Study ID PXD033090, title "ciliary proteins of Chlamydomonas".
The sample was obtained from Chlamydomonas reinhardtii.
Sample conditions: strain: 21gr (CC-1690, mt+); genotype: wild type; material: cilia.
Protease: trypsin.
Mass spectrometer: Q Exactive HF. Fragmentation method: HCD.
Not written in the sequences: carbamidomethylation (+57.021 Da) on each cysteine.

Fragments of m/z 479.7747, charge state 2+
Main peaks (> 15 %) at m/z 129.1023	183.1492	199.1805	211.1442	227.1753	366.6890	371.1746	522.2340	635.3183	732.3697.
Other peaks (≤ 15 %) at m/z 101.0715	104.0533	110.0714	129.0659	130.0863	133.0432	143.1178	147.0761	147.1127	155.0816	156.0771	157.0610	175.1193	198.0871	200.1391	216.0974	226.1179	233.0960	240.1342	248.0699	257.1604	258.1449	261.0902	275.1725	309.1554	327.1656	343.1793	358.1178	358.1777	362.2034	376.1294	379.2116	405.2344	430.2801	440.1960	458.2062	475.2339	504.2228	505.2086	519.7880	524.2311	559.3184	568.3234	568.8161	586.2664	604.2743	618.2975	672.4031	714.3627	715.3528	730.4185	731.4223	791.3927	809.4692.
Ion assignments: y1 147.1127; y2 275.1725; y3 362.2034; y4 522.2340; y5 635.3183; y6 732.3697; y6++ 366.6890; b2 227.1753; y1-H2O 129.1023; y1-NH3 130.0863; y2-H2O 257.1604; y2-NH3 258.1449; y4-H2O 504.2228; y4-NH3 505.2086; y5-NH3 618.2975; y5-H2O++ 309.1554; y6-H2O 714.3627; y6-NH3++ 358.1777; a2 199.1805; int. LP-CO 183.1492; int. SQ-H2O 198.0871; int. LP 211.1442; int. SQ 216.0974; int. CS 248.0699; int. CSQ-H2O 358.1178; int. PLC 371.1746; int. CSQ 376.1294; int. PLCS 458.2062; int. PLCSQ 586.2664; Imm-Q 101.0715; Imm-C(cam) 133.0432
Best candidate: LLPLCSQK - high, 99%
PTMs: only the fixed ones
Precursor mass error: +3.2 ppm
Stretches of unproven order: none